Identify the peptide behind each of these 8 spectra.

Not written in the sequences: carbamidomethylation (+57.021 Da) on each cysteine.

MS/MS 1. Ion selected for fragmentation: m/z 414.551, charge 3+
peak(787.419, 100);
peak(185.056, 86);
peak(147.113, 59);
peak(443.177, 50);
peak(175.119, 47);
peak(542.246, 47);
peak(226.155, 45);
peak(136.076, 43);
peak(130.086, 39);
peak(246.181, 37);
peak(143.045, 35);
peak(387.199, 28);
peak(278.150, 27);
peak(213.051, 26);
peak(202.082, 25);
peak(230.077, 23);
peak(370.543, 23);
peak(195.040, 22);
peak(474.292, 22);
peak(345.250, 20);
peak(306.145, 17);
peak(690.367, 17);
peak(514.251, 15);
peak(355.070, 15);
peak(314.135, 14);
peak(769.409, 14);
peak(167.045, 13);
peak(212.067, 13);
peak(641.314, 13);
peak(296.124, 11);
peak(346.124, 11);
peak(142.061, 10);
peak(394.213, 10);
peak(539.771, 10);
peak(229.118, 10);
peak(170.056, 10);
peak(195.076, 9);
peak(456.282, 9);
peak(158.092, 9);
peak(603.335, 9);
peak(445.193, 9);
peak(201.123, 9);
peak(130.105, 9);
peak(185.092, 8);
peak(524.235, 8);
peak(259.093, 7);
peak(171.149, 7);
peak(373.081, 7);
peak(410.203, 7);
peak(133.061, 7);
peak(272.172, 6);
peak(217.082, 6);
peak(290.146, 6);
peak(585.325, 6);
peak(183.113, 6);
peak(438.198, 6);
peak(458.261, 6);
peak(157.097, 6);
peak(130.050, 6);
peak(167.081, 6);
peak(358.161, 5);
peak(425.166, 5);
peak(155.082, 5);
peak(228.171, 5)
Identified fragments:
ion	m/z
y1-17	130.086
y1	147.113
a2	202.082
b2-18	212.067
b2-17	213.051
y2-18	228.171
b2	230.077
y2	246.181
internal PSQ(+0.98)-18	296.124
internal PSQ(+0.98)	314.135
y3	345.250
internal SQ(+0.98)E	346.124
internal Q(+0.98)EV	358.161
y7^2	394.213
b4-17	438.198
internal PSQ(+0.98)E	443.177
internal SQ(+0.98)EV	445.193
y4-18	456.282
y8^2	458.261
y4	474.292
internal PSQ(+0.98)EV	542.246
y5-18	585.325
y5	603.335
internal PSQ(+0.98)EVV	641.314
y6	690.367
y7-18	769.409
y7	787.419
Proposed peptide: DNPKPSQ(+0.98)EVVK (secure)
Calculated mass: 1240.6299 Da
From protein: Histone-lysine N-methyltransferase SMYD1 (SMYD1, Q8NB12)
Location: 293-303

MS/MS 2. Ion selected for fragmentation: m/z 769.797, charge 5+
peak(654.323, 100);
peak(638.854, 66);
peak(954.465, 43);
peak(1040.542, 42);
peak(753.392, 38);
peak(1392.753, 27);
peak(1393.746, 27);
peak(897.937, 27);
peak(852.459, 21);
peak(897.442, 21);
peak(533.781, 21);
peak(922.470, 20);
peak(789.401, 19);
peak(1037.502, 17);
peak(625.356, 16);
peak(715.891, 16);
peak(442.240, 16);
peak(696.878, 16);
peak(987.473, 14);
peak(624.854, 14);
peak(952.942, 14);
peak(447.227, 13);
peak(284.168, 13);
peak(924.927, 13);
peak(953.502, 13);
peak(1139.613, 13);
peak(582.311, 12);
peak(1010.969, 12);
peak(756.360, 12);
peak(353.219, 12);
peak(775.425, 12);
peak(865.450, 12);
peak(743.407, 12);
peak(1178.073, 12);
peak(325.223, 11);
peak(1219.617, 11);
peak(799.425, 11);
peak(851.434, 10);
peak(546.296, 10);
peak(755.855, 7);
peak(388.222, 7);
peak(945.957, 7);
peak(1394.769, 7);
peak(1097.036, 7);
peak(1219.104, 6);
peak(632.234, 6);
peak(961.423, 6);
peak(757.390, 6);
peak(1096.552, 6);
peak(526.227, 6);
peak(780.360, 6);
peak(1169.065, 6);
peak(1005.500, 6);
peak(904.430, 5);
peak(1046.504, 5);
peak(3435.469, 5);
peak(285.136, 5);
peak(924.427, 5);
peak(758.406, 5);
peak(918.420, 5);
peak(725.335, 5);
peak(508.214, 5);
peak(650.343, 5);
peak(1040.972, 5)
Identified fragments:
ion	m/z
y2	284.168
internal VPGV	353.219
b6^2	388.222
y4	442.240
internal PSVY	447.227
internal PDSAH	508.214
b8^2	533.781
internal PSVYV	546.296
b9^2	582.311
internal PGM(+15.99)SEN	632.234
b10^2	638.854
y6	654.323
y14^2	696.878
b12^2	715.891
y7	753.392
b6-17	758.406
b6	775.425
b13^2	789.401
y8	852.459
b15^2	897.442
b15^2 isotope	897.937
b16-17^2	945.957
y9	953.502
b16^2	954.465
b18-18^2	1037.502
y10	1040.542
b18^2	1046.504
y11	1139.613
b20-17^2	1169.065
y14	1392.753
y14 isotope	1393.746
Proposed peptide: IRRPHDYQPLPGM(+15.99)SENPSVYVPGVVSTVVPDSAHK (secure)
Calculated mass: 3843.9366 Da
From protein: Splicing factor U2AF 65 kDa subunit (U2AF2, P26368)
Location: 226-260

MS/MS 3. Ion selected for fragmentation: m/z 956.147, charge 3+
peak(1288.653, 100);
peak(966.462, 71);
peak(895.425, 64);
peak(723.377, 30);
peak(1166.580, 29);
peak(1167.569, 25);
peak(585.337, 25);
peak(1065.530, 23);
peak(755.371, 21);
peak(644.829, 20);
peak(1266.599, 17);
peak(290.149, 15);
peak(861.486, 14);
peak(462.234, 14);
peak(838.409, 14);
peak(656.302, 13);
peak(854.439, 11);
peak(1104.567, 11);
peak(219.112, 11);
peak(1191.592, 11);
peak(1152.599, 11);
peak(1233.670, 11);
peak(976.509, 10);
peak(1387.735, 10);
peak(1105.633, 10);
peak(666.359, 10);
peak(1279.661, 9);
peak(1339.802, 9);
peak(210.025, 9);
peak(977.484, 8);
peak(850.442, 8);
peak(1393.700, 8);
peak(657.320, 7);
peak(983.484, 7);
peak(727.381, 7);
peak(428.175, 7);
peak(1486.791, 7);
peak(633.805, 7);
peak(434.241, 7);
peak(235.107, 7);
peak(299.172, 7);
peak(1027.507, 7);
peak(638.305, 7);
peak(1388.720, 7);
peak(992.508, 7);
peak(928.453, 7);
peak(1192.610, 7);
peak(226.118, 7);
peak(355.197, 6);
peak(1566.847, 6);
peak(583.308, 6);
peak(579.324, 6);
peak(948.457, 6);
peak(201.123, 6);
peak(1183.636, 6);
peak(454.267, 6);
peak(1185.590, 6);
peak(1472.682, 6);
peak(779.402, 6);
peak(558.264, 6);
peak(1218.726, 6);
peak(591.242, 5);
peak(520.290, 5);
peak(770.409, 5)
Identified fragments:
ion	m/z
b2	219.112
b3	290.149
internal PSGAD	428.175
y5	585.337
internal PSGADY	591.242
y12^2	644.829
y7	861.486
y8	976.509
y10	1104.567
y11	1191.592
b12	1266.599
y24-18^2	1279.661
y12	1288.653
y13	1387.735
y26-18^2	1388.720
y14	1486.791
Proposed peptide: AFAIDDTGTFQVIVVPSGADYIPALER as its M+1 isotope (probable)
Calculated mass: 2864.4596 Da
From protein: Collagen alpha-6(VI) chain (COL6A6, A6NMZ7)
Location: 1909-1935

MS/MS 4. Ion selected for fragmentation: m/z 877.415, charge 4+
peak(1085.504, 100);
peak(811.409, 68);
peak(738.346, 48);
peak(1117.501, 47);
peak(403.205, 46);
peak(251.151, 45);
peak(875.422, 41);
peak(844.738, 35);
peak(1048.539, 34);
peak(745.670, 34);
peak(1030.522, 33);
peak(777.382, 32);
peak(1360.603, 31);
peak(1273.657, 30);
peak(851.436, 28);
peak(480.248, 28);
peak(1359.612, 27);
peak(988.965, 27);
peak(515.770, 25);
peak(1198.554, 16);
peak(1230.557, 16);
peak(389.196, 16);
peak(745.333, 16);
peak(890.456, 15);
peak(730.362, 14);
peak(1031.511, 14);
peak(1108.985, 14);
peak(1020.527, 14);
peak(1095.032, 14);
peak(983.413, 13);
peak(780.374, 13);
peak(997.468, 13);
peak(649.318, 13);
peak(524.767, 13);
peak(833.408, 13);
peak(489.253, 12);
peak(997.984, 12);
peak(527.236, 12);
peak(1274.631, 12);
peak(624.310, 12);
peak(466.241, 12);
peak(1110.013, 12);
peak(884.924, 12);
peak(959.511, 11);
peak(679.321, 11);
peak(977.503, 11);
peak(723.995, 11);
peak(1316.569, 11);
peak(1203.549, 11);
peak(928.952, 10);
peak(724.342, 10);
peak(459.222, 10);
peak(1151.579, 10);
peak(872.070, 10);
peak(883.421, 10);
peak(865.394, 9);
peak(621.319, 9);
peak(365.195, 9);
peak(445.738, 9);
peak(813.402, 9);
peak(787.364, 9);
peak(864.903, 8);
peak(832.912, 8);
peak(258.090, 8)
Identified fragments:
ion	m/z
b2	251.151
internal PC	258.090
b3	365.195
b6^2	389.196
y3	403.205
b7^2	445.738
internal HQLS	466.241
b8-18^2	480.248
b8^2	489.253
b9-18^2	515.770
b9^2	524.767
internal NFHQ	527.236
b5	649.318
y11^2	679.321
y18^3	745.333
y18^3 isotope	745.670
b6	777.382
y7-64	811.409
y14^2	864.903
b7	890.456
b8	977.503
y16^2	988.965
b17-18^2	997.984
b9-18	1030.522
b9-17	1031.511
b9	1048.539
y18-64^2	1085.504
y18-17^2	1108.985
y18^2	1117.501
b11	1273.657
Proposed peptide: LHNFHQLSAPQPCFTFSHPNRDPM(+15.99)IDNNR (probable)
Calculated mass: 3505.6157 Da
From protein: Protein arginine N-methyltransferase 5 (PRMT5, O14744)
Location: 506-534

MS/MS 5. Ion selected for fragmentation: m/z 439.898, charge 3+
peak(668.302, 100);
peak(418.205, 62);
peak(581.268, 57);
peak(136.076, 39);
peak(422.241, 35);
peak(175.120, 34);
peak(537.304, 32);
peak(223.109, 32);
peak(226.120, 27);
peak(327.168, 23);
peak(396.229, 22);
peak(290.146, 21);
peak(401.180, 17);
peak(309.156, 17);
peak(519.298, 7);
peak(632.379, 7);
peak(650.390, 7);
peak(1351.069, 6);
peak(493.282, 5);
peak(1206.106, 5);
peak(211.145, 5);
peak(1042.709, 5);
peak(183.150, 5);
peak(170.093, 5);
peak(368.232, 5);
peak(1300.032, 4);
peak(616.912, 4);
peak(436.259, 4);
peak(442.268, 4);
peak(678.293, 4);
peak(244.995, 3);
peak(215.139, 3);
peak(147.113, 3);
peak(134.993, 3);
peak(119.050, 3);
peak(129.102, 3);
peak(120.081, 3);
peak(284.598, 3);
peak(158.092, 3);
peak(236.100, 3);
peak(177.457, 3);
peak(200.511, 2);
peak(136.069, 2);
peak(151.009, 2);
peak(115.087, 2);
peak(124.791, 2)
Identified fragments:
ion	m/z
imm Y	136.076
y1-17	158.092
y1	175.120
internal LP-28	183.150
internal LP	211.145
internal TL	215.139
b2	226.120
y2	290.146
b3-18	309.156
b3	327.168
y3-17	401.180
y3	418.205
b4-18	422.241
b5-18	519.298
b5	537.304
y4	581.268
b6-18	632.379
b6	650.390
y5	668.302
Proposed peptide: PQTLPLSYQDR (secure)
Calculated mass: 1316.6725 Da
From protein: Gamma-tubulin complex component 3 (TUBGCP3, Q96CW5)
Location: 136-146

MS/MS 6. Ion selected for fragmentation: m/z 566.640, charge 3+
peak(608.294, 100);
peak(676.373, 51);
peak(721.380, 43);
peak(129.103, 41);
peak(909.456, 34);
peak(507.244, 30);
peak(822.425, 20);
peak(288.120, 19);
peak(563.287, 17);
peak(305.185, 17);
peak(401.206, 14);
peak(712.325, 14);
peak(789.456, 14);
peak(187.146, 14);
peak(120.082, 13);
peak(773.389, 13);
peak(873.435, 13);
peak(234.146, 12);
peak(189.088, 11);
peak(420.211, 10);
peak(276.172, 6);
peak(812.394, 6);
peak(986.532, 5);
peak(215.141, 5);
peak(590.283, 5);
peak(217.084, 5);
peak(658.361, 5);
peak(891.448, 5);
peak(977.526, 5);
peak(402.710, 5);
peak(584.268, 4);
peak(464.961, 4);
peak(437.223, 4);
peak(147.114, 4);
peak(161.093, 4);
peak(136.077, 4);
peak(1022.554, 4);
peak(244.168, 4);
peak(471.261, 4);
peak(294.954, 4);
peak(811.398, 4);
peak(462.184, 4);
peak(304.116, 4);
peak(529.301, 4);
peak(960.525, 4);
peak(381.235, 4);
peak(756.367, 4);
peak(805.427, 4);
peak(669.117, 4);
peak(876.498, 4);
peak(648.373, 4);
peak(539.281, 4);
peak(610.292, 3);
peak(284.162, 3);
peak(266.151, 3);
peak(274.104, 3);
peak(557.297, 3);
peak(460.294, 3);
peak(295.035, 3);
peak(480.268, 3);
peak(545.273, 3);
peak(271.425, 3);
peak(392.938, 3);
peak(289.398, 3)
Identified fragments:
ion	m/z
imm F	120.082
y1-18	129.103
y1	147.114
internal ST-28	161.093
internal TL-28	187.146
internal ST	189.088
internal TL	215.141
internal SE	217.084
y2	234.146
internal SDA	274.104
b2	276.172
internal SEA	288.120
internal TSD	304.116
y3	305.185
internal SEAL	401.206
y8-18^2	402.710
y4	420.211
b9-18^2	480.268
y5	507.244
b5-18	545.273
b5	563.287
y6-18	590.283
y6	608.294
a6	648.373
b6-18	658.361
b6	676.373
y7	721.380
b7	789.456
y8	822.425
b8	876.498
y9-18	891.448
y9	909.456
y10	1022.554
Proposed peptide: FKSEALLSTLTSDASK (secure)
Calculated mass: 1696.8883 Da
From protein: Inhibitor of growth protein 3 (ING3, Q9NXR8)
Location: 166-181

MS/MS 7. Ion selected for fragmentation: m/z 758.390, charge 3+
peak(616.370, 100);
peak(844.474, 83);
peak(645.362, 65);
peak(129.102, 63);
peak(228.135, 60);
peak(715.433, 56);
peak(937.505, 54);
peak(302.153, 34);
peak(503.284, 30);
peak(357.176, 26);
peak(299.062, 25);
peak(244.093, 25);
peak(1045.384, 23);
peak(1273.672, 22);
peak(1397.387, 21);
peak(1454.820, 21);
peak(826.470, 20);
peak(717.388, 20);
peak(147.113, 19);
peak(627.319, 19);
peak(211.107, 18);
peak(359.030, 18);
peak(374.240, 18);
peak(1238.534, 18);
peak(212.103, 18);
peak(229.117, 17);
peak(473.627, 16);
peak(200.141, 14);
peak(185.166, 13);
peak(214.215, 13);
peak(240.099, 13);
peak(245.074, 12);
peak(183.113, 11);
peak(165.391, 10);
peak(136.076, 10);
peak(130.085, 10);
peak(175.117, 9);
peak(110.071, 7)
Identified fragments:
ion	m/z
y1-18	129.102
y1-17	130.085
y1	147.113
a2	200.141
b2-17	211.107
b2	228.135
internal EV	229.117
internal NE	244.093
b3	357.176
y3	374.240
y4	503.284
y5	616.370
y6	715.433
b7	826.470
y7	844.474
Proposed peptide: LNEELKVDEETQEVLENLK as its M+1 isotope (probable)
Calculated mass: 2271.1482 Da
From protein: 45 kDa calcium-binding protein (SDF4, Q9BRK5)
Location: 183-201

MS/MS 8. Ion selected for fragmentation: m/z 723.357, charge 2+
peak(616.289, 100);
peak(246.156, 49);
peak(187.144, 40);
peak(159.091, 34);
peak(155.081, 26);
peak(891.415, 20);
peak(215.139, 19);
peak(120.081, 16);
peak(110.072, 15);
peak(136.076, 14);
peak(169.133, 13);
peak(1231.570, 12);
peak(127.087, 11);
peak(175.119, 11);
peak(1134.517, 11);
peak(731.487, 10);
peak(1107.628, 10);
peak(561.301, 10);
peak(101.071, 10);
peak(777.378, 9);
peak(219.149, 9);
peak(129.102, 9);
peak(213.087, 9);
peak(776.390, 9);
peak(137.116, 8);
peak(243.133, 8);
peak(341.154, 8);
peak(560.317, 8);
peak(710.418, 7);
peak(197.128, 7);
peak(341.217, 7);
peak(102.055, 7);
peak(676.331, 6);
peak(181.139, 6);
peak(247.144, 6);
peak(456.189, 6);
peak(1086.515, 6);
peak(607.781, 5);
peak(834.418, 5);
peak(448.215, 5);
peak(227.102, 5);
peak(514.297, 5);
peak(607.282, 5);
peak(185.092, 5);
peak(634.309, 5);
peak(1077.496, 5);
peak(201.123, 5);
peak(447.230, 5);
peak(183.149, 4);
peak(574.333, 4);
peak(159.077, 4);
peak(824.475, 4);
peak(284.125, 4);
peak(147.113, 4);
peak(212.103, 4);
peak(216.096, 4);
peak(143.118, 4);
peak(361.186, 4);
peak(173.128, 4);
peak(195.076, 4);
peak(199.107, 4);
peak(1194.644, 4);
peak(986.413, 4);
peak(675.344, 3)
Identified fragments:
ion	m/z
internal PG-28	127.087
internal PG	155.081
imm W	159.091
internal IS-28	173.128
y1	175.119
a2	187.144
b2-18	197.128
internal IS	201.123
b2	215.139
internal NT	216.096
y2	246.156
y3	361.186
y4	448.215
y5	561.301
y11-18^2	607.282
y11-17^2	607.781
y11^2	616.289
y6	676.331
y7	777.378
y8	891.415
y9	1077.496
y10	1134.517
y11	1231.570
Proposed peptide: TLPGWNTDISN(+0.98)AR (secure)
Calculated mass: 1444.6947 Da
From protein: Adenylosuccinate synthetase isozyme 2 (ADSS2, P30520)
Location: 404-416

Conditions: Taxonomy: Homo sapiens. Protease for the digest: trypsin. Precursor fragmentation: HCD.